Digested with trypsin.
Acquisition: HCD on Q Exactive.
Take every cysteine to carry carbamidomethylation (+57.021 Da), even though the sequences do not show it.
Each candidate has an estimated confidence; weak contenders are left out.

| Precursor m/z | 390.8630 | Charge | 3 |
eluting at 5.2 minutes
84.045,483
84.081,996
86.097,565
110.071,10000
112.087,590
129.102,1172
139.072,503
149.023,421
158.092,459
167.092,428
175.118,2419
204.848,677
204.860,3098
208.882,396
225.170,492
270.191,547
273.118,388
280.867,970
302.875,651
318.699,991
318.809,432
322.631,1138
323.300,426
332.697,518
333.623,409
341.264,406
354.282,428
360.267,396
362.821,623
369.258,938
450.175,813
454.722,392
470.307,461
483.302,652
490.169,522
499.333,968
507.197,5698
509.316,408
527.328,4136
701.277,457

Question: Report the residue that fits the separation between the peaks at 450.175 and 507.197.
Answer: The gap is 57.022, which matches glycine (G), residue mass 57.021.

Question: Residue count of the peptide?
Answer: Residue count: 10.

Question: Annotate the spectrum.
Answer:
mz,ion
175.118,y1 +R
450.175,y3 +CD
507.197,y4 +G
322.631,y5^2+ +H
701.277,y6 +G
270.191,b2 +RL
369.258,b3 +V
470.307,b4 +T
527.328,b5 +G
332.697,b6^2+ +H
158.092,y1-17
273.118,y2-17
490.169,y4-17
509.316,b5-18
341.264,a3
499.333,a5
86.097,Imm-L/I
110.071,Imm-H
112.087,Imm-R-17

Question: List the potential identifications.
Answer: RLVTGHGCDR - 0.99

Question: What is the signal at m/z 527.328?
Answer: The ion observed at m/z 527.328 is b5. It represents the first 5 residues (RLVTG), charge 1+.

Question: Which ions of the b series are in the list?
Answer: b2, b3, b4, b5 and b6.

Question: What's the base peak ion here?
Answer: Peak at m/z 110.071, assigned Imm-H: the immonium ion of histidine.